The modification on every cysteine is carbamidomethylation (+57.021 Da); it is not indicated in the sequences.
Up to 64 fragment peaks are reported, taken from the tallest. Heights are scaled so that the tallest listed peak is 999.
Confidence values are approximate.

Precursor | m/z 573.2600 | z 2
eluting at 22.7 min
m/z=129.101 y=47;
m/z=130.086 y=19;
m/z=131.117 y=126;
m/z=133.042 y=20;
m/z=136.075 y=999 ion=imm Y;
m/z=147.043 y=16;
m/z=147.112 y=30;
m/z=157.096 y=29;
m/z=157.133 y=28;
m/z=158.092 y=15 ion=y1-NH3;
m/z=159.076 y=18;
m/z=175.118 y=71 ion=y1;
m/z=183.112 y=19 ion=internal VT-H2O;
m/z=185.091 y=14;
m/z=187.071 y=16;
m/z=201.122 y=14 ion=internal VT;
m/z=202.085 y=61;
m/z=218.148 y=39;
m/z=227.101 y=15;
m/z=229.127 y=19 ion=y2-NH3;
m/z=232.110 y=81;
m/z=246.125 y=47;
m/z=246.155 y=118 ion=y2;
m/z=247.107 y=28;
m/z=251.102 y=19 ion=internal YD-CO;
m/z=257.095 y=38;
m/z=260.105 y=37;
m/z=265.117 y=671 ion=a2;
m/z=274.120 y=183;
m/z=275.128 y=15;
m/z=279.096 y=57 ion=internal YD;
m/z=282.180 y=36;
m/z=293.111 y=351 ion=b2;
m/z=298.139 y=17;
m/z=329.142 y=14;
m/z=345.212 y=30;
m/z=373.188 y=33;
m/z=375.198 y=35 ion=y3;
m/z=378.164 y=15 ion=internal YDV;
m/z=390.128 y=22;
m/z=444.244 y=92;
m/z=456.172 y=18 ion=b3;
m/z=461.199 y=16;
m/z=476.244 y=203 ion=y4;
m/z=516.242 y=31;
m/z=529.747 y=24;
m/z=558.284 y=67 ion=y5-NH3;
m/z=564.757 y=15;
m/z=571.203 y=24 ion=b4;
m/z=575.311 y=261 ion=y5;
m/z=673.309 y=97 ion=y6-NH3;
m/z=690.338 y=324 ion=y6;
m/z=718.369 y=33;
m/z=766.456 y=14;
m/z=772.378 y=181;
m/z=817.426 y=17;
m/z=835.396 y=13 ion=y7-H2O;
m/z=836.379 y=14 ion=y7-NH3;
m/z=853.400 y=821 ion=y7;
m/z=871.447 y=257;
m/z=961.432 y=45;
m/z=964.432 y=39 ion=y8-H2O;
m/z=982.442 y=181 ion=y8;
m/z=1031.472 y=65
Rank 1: YEYDVTEAR
Probability correct: 0.99
Theoretical neutral mass: 1144.5037 Da
Error: +1.6 ppm
Matched intensity: 71%
Bonds covered: 8 of 8
Protein: Elongation factor 2 (eef-2, P29691)
Protein's organism: Caenorhabditis elegans
Residues the ladder does not order: none

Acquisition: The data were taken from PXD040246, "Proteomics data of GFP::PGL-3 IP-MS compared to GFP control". The sample originates from Caenorhabditis elegans. The digesting enzyme was trypsin. The mass spectrometer used was Orbitrap Exploris 480, with HCD as the fragmentation method.